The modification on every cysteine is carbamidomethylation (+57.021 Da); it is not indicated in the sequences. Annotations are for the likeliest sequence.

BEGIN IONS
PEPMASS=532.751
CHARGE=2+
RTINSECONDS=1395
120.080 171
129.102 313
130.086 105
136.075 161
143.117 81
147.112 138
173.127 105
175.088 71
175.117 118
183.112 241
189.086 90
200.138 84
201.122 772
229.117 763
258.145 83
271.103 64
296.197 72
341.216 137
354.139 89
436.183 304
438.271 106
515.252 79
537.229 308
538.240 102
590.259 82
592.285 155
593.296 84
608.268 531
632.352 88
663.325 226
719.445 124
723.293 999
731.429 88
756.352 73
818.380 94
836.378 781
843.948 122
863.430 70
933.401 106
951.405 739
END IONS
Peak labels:
147.112 → y1 +K
436.183 → y3 +CE
537.229 → y4 +T
608.268 → y5 +A
723.293 → y6 +D
836.378 → y7 +L
951.405 → y8 +D
229.117 → b2 +LD
129.102 → y1-18
130.086 → y1-17
258.145 → y2-18
590.259 → y5-18
933.401 → y8-18
201.122 → a2
Best match: LDLDATCEK (99%)
Bond coverage: 7 of 8
Neutral mass: 1063.487 Da
Order taken from the database: C7-E8

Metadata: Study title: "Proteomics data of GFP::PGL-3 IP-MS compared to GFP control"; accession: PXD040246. Sample origin: Caenorhabditis elegans. Sample details: material: embryos; treatment: heat stress (26 °C); extract: GFP-Trap immunoprecipitation. Protease: trypsin. Spectra were acquired by HCD fragmentation; the instrument was Orbitrap Exploris 480.